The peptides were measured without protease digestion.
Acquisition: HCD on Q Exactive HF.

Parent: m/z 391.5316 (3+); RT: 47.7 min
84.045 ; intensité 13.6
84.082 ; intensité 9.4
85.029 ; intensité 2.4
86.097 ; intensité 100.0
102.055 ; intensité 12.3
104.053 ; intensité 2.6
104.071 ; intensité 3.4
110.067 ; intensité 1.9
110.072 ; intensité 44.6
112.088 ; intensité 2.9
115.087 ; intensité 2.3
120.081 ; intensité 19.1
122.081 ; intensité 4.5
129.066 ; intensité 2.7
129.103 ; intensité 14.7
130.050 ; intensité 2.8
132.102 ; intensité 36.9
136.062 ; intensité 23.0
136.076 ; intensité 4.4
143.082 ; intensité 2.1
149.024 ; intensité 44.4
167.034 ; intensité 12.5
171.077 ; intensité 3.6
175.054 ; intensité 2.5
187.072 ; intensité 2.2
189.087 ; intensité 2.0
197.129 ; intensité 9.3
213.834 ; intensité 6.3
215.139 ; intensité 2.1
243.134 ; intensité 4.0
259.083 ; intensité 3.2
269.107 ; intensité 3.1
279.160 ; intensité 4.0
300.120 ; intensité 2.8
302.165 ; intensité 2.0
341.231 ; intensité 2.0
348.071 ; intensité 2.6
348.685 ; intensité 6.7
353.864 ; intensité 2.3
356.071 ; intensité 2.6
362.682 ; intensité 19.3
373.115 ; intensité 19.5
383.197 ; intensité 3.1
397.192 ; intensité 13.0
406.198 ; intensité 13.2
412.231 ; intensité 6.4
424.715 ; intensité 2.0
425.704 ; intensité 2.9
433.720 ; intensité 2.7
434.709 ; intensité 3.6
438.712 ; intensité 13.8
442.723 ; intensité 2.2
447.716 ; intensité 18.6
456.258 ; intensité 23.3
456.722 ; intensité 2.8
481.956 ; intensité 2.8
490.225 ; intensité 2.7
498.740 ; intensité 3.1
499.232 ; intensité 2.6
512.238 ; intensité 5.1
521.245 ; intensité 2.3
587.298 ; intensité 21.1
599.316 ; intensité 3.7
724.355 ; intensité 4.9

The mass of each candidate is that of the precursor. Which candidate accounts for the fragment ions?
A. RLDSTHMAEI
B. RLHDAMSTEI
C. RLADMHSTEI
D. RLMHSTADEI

C (RLADMHSTEI). Ion types: b and y; matched: 3 for A, 6 for B, 9 for C and 3 for D.

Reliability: 99%
Peak identities: 132.102 y_1, 341.231 b_3, 456.258 b_4, 587.298 b_5, 724.355 b_6, 362.682 b_6^2, 406.198 b_7^2, 456.722 b_8^2, 521.245 b_9^2, 243.134 y_2-H2O, 397.192 b_7-H2O^2, 447.716 b_8-H2O^2, 512.238 b_9-H2O^2, 171.077 ST-H2O internal, 187.072 AD internal, 189.087 ST internal, 269.107 MH internal, 84.045 Imm-E-H2O, 86.097 Imm-L/I, 102.055 Imm-E, 104.053 Imm-M, 110.072 Imm-H, 112.088 Imm-R-NH3